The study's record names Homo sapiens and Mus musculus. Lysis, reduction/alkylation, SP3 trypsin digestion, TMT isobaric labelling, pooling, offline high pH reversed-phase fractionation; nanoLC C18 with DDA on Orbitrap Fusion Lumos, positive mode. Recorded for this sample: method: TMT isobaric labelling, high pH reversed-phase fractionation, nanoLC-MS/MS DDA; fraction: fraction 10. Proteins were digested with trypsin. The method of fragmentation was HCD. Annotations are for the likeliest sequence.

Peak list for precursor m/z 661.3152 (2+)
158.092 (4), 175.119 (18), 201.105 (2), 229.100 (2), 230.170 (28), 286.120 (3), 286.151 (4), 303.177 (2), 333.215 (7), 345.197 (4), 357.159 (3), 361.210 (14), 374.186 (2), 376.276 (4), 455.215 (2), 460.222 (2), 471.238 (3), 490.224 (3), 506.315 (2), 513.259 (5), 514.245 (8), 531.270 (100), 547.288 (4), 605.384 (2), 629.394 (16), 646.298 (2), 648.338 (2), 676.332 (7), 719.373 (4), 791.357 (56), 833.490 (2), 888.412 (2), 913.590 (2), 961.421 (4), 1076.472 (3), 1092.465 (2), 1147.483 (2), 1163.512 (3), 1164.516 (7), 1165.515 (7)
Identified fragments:
175.119 y1 +R
303.177 y3 +GA
531.270 y5 +PM
646.298 y6 +D
961.421 y8 +WE
361.210 b1 +(+229.16)-M
547.288 b2 +W
676.332 b3 +E
791.357 b4 +D
888.412 b5 +P
1076.472 b7 +MG
158.092 y1-NH3
286.151 y3-NH3
514.245 y5-NH3
333.215 a1
648.338 a3
201.105 internal PM-CO
229.100 internal PM
286.120 internal PMG
357.159 internal PMGA
230.170 tag ion
Top candidate: (+229.16)-MWEDPMGAR (99%)
Mass error: +0.1 ppm | Intensity explained: 79% | Bonds covered: 8 of 8 | Measured neutral mass: 1320.616 Da